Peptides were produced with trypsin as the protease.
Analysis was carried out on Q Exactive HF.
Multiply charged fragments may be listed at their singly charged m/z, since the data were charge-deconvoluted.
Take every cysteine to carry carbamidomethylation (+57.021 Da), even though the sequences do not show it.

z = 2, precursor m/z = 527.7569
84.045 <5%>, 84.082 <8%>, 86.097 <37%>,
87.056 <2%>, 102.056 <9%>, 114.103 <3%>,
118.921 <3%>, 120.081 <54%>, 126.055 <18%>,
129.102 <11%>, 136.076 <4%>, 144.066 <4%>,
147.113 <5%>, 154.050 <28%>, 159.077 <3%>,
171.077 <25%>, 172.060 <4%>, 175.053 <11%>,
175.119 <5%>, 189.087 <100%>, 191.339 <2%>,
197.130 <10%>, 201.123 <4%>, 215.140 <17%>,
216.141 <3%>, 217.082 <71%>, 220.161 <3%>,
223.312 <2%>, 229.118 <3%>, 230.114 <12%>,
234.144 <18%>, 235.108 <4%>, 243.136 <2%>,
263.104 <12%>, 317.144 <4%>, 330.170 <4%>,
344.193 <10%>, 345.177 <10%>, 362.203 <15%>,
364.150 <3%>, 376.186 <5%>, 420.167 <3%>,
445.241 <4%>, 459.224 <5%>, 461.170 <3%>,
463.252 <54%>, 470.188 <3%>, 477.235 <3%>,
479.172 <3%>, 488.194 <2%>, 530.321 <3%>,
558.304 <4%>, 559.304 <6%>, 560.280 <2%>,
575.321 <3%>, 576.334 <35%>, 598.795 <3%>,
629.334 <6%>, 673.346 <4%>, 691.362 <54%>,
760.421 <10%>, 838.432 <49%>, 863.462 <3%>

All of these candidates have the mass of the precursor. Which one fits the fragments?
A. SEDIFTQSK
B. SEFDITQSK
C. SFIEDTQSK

Choice B (SEFDITQSK). Ion matches (b and y): 6 for A, 10 for B and 6 for C.

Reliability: 99%
Fragment assignments: 84.045 -> imm(E-H2O) | 84.082 -> imm(K-NH3) | 86.097 -> imm(L/I) | 102.056 -> imm(E) | 120.081 -> imm(F) | 129.102 -> y1-H2O | 147.113 -> y1 | 189.087 -> a2 | 197.130 -> internal IT-H2O | 201.123 -> internal DI-CO | 215.140 -> internal IT | 217.082 -> b2 | 229.118 -> internal DI | 230.114 -> internal TQ | 234.144 -> y2 | 235.108 -> internal FD-CO | 263.104 -> internal FD | 317.144 -> internal TQS | 344.193 -> y3-H2O | 345.177 -> y3-NH3 | 362.203 -> y3 | 364.150 -> b3 | 376.186 -> internal FDI | 445.241 -> y4-H2O | 461.170 -> b4-H2O | 463.252 -> y4 | 477.235 -> internal FDIT | 479.172 -> b4 | 559.304 -> y5-NH3 | 576.334 -> y5 | 673.346 -> y6-H2O | 691.362 -> y6 | 838.432 -> y7